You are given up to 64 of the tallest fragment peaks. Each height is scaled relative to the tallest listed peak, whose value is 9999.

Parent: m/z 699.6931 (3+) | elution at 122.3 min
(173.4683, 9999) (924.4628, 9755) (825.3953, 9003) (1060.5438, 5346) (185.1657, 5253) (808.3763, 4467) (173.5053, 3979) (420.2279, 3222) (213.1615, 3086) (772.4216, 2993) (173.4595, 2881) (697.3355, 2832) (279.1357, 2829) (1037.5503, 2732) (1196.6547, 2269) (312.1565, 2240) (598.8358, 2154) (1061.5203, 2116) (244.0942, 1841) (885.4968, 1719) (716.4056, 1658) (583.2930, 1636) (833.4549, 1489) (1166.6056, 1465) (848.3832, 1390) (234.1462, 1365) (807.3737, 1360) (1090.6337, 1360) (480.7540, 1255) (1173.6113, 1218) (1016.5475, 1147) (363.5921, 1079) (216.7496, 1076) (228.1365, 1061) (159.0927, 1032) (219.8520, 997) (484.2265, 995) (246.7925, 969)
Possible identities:
#1 VLLDAGFTNELVQNYWSK 0.99
PTMs: none; Theoretical neutral mass: 2096.0579 Da; Bond coverage: 10 of 17; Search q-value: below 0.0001; Precursor neutral mass: 2096.057 Da
Assignments:
immonium W 159.0927
a2 185.1657
b2 213.1615
VQ internal 228.1365
y2 234.1462
NE internal 244.0942
y3 420.2279
y4 583.2930
y5 697.3355
b7 716.4056
y6-NH3 808.3763
y6 825.3953
y7 924.4628
y8 1037.5503
b10 1060.5438
y9 1166.6056
b11 1173.6113

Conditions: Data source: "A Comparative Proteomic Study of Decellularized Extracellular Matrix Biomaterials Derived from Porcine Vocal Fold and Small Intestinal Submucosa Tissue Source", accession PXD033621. In terms of species, the sample is from Sus scrofa. Recorded for this sample: material: vocal fold; treatment: decellularized. The peptides result from digestion with trypsin. The mass spectrometer was Orbitrap Fusion.